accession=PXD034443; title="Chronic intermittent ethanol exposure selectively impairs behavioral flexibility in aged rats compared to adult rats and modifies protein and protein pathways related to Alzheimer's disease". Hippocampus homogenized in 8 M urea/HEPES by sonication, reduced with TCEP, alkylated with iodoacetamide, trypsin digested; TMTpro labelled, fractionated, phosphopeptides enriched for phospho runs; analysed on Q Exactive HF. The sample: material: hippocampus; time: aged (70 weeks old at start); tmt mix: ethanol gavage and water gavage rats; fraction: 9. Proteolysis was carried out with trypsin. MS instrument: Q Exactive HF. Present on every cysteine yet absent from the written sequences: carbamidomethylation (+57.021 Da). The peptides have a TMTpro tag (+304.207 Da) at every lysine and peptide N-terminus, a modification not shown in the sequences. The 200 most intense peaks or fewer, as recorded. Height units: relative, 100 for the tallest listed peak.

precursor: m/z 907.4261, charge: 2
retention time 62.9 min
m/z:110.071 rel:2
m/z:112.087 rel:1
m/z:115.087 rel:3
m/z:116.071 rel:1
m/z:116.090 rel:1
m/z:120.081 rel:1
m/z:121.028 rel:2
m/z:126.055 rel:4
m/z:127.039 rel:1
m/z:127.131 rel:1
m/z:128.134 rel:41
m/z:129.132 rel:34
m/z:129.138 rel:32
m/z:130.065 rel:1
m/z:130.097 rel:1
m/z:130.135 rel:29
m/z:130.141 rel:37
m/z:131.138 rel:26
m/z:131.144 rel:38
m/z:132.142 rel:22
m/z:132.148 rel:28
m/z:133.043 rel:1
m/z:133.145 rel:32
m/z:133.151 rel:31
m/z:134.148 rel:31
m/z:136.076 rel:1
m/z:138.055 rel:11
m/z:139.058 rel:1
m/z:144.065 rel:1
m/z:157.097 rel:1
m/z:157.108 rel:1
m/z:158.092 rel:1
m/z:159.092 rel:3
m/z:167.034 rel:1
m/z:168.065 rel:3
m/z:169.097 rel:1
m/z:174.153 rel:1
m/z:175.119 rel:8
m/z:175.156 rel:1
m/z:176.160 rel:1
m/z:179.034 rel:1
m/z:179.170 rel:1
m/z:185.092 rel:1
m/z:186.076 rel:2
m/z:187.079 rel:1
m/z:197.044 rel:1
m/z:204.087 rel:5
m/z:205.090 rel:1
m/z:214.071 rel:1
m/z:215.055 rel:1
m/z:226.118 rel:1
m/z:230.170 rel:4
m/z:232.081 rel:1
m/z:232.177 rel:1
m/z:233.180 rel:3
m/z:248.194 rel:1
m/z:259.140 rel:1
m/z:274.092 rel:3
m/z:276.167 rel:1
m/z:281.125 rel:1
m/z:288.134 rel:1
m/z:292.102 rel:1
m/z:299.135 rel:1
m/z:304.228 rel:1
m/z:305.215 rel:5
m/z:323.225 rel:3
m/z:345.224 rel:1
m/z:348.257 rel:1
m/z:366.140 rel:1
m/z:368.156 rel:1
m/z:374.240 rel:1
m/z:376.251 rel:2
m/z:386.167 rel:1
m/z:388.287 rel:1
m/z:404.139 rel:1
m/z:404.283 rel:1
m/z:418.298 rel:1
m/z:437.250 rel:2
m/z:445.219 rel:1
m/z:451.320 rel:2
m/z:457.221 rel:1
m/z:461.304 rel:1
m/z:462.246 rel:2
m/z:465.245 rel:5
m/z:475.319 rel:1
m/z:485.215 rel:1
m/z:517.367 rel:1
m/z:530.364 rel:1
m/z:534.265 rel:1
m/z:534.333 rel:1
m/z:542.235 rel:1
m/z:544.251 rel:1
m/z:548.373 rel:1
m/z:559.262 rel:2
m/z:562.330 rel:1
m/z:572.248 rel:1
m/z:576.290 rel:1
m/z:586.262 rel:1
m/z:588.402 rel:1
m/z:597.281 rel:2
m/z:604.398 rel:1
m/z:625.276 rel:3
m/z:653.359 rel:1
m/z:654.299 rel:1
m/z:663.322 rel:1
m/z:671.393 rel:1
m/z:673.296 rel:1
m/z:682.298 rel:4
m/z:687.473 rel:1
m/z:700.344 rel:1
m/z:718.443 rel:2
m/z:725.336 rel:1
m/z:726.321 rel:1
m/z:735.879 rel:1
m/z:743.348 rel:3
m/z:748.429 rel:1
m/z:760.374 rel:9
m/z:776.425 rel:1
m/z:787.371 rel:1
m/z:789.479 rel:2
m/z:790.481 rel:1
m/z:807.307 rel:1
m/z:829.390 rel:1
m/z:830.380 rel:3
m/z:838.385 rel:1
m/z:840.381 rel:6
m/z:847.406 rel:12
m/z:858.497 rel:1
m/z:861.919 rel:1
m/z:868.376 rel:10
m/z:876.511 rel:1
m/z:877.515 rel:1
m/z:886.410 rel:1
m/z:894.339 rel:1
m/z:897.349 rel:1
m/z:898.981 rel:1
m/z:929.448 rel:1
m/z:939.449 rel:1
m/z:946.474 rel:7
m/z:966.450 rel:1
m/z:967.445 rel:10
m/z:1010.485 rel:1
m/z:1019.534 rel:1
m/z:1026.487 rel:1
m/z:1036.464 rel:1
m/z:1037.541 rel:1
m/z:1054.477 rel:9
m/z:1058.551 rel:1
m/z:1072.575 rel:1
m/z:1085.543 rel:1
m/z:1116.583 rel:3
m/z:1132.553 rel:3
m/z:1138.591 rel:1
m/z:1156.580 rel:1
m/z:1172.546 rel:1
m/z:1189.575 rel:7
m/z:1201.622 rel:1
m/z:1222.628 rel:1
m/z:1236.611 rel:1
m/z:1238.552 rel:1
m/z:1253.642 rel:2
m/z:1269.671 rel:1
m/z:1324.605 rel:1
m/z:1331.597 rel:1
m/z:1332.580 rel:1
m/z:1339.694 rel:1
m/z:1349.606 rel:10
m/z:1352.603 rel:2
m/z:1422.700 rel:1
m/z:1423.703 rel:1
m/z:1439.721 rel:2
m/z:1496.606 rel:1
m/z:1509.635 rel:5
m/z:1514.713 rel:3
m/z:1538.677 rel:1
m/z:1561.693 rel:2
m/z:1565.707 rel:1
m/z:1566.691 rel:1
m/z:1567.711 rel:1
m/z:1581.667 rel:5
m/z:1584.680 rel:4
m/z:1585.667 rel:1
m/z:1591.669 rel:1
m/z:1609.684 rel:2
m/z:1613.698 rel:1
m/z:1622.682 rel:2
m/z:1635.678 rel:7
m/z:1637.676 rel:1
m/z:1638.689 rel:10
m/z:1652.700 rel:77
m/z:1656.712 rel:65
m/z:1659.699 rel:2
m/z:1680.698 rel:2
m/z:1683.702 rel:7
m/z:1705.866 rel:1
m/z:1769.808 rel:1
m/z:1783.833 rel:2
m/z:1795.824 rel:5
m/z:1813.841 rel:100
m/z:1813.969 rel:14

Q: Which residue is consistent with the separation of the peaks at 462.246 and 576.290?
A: Measured gap 114.044 versus residue mass 114.043: a match to asparagine (N).

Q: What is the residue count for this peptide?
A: Length: 12 residues.

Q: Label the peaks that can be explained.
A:
- y1, 175.12
- y2, 276.17
- y3, 462.25
- y4, 576.29
- y5, 663.32
- y6, 760.37
- y7, 847.41
- y8, 946.47
- y9, 1132.55
- y10, 1189.58
- y11, 1349.61
- b1, 465.25
- b2, 625.28
- b3, 682.30
- b4, 868.38
- b5, 967.45
- b6, 1054.48
- b8, 1238.55
- b9, 1352.60
- b10, 1538.68
- y1-H2O, 157.11
- y1-NH3, 158.09
- y2-NH3, 259.14
- y3-NH3, 445.22
- y4-NH3, 559.26
- y6-NH3, 743.35
- y7-H2O, 829.39
- y7-NH3, 830.38
- y8-NH3, 929.45
- y10-NH3, 1172.55
- y11-H2O, 1331.60
- y11-NH3, 1332.58
- b6-H2O, 1036.46
- a1, 437.25
- a2, 597.28
- a3, 654.30
- a4, 840.38
- a5, 939.45
- a6, 1026.49
- a9, 1324.61
- precursor, 1813.84
- internal PSN-H2O, 281.13
- internal PSN, 299.14
- internal SPSN, 386.17
- internal CGW, 404.14
- internal PSNW, 485.22
- internal PSNWT, 586.26
- immonium R-NH3, 112.09
- immonium C(cam), 133.04
- immonium W, 159.09
- intact tag, 305.22
- tag reporter, 127.13
- tag reporter, 128.13
- tag reporter, 129.13
- tag reporter, 129.14
- tag reporter, 130.14
- tag reporter, 130.14
- tag reporter, 131.14
- tag reporter, 131.14
- tag reporter, 132.14
- tag reporter, 132.15
- tag reporter, 133.15
- tag reporter, 133.15
- tag reporter, 134.15

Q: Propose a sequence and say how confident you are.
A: CCGWVSPSNWTR
Estimated confidence: firm

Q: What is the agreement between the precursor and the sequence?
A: Theoretical m/z = 907.4253, thus error = +0.9 ppm.

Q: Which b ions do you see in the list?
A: b1, b2, b3, b4, b5, b6, b8, b9 and b10.

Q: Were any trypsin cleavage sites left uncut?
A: Count: 0.